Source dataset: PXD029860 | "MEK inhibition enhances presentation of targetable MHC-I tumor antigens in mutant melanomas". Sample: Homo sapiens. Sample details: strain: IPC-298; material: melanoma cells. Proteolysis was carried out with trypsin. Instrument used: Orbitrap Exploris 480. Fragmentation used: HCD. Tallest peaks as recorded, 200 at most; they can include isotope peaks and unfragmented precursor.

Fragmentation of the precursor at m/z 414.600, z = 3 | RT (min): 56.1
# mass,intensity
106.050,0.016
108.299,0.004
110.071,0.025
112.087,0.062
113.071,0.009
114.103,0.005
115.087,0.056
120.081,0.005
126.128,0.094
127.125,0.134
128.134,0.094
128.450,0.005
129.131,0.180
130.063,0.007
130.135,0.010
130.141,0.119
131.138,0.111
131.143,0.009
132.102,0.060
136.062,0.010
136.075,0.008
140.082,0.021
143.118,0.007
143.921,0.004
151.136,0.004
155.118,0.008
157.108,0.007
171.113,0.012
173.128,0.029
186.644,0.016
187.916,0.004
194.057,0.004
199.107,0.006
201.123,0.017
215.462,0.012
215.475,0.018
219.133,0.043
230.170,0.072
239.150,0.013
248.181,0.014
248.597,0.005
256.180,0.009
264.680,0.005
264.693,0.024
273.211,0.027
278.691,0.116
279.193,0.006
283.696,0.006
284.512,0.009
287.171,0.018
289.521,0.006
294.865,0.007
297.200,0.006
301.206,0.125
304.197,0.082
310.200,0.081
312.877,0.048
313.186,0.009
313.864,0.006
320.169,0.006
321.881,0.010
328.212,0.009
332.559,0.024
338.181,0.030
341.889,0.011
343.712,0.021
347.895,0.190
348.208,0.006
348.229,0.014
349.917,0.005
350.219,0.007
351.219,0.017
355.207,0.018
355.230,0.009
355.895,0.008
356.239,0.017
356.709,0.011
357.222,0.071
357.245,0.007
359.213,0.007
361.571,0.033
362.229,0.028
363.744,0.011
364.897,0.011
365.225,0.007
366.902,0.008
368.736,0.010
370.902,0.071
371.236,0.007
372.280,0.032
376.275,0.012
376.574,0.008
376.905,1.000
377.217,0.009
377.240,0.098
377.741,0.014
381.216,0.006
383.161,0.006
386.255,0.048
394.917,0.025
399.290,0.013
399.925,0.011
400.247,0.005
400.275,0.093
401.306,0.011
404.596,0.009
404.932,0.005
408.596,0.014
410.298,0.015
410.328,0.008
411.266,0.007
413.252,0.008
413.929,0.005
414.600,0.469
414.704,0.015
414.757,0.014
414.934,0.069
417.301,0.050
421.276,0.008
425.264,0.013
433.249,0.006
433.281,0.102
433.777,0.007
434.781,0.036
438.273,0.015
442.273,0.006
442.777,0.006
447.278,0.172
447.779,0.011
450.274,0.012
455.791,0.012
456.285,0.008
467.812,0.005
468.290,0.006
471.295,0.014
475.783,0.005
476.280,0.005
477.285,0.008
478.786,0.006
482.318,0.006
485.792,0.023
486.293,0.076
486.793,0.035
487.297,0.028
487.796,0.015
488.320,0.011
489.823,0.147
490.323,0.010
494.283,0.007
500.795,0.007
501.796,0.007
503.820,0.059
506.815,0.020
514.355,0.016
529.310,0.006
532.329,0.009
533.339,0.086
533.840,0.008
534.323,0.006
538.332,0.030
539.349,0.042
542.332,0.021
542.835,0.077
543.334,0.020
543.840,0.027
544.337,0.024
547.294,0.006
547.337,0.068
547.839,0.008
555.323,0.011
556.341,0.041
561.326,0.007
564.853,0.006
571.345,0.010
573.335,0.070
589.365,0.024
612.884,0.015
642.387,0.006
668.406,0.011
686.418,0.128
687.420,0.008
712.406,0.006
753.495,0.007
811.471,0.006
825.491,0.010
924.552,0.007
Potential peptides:
#1 (+229.16)-AVRPTRLSL [confident, 99%]
Mods: a TMT 6/10/11-plex tag on the N-terminus
Calculated monoisotopic mass: 1240.7818 Da
Bonds covered: 8 of 8
Organism: Homo sapiens
Cleavage: one end was not made by the enzyme
Annotation: 112.087 -> R-NH3 immonium, 126.128 -> tag reporter, 127.125 -> tag reporter, 128.134 -> tag reporter, 129.131 -> tag reporter, 130.135 -> tag reporter, 130.141 -> tag reporter, 131.138 -> tag reporter, 131.143 -> tag reporter, 132.102 -> y1, 201.123 -> y2-H2O, 219.133 -> y2, 230.170 -> cleaved tag, 273.211 -> a1, 278.691 -> b3²⁺, 279.193 -> b3²⁺ M+1, 301.206 -> b1, 343.712 -> y6²⁺, 355.207 -> int RPT, 357.222 -> int RLS, 368.736 -> b5-H2O²⁺, 371.236 -> int TRL, 372.280 -> a2, 400.275 -> b2, 408.596 -> p-H2O³⁺, 414.600 -> p³⁺, 414.934 -> p³⁺ M+1, 447.278 -> b6-NH3²⁺, 447.779 -> b6-NH3²⁺ M+1, 455.791 -> b6²⁺, 468.290 -> int PTRL, 471.295 -> y8²⁺, 488.320 -> y4, 503.820 -> b7-NH3²⁺, 539.349 -> b3-NH3, 547.337 -> b8-NH3²⁺, 547.839 -> b8-NH3²⁺ M+1, 555.323 -> int PTRLS, 589.365 -> y5, 668.406 -> y6-H2O, 686.418 -> y6, 687.420 -> y6 M+1, 825.491 -> y7-NH3, 924.552 -> y8-NH3